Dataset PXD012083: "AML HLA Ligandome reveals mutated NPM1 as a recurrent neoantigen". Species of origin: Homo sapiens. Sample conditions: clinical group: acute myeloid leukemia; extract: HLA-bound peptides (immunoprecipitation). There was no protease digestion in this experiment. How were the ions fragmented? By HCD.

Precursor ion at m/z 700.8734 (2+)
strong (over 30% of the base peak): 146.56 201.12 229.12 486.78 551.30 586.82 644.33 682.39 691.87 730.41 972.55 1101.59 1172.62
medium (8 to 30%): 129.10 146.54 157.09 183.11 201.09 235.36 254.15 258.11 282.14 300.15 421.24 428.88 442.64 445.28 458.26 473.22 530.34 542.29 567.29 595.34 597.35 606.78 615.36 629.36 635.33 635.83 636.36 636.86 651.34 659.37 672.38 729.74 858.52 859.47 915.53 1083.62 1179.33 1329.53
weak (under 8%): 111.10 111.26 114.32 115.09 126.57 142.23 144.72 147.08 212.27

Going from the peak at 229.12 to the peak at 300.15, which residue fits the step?
Subtraction gives 71.03, which matches the residue mass of alanine (A) (71.04).

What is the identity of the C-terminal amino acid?
L/I (leucine or isoleucine).

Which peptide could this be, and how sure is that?
EVAEGGKAELERL
Estimated confidence: very high, 99%

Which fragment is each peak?
internal AE 201.09
a2 201.12
b2 229.12
internal AEG 258.11
b3-H2O 282.14
b3 300.15
y7-NH3^2 421.24
y8^2 458.26
y9^2 486.78
y4 530.34
y10-H2O^2 542.29
y10^2 551.30
y11^2 586.82
b12^2 635.33
b12^2 iso1 635.83
y12^2 636.36
y12^2 iso1 636.86
y5 659.37
precursor-H2O^2 691.87
y6 730.41
y7 858.52
y8 915.53
y9 972.55
y10 1101.59
y11 1172.62

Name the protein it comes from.
Hsp90 co-chaperone Cdc37 (CDC37, Q16543), residues 72 to 84.